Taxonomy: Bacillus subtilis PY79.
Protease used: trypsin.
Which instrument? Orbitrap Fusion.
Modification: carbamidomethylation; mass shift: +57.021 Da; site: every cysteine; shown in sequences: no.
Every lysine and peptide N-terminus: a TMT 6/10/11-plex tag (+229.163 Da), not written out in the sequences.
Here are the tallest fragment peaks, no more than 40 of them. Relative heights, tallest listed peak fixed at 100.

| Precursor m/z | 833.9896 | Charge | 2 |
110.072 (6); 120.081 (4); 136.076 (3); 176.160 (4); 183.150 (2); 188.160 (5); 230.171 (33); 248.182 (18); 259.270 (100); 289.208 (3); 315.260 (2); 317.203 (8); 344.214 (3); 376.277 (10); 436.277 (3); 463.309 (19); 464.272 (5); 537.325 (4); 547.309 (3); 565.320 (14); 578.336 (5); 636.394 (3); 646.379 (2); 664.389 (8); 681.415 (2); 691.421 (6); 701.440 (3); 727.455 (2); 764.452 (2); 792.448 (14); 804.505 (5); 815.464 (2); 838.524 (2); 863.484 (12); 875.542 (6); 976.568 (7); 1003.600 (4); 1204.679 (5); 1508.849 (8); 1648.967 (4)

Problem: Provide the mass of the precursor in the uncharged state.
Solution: 1665.965 Da, where the mass equals 2 times (m/z − 1.00728).

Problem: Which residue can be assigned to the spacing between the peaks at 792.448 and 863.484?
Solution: A gap of 71.036 fits alanine (A), residue mass 71.037.

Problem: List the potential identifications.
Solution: SFTVQALLDSK 99%

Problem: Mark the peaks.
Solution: 230.171 whole tag, 463.309 y2, 565.320 b3, 792.448 b5, 863.484 b6, 376.277 y1, 317.203 b1, 664.389 b4, 976.568 b7, 875.542 y6, 691.421 y4, 464.272 b2, 578.336 y3, 1204.679 b9, 804.505 y5, 1003.600 y7, 537.325 a3, 120.081 F immonium, 436.277 a2, 636.394 a4, 547.309 b3-H2O, 289.208 a1, 764.452 a5, 646.379 b4-H2O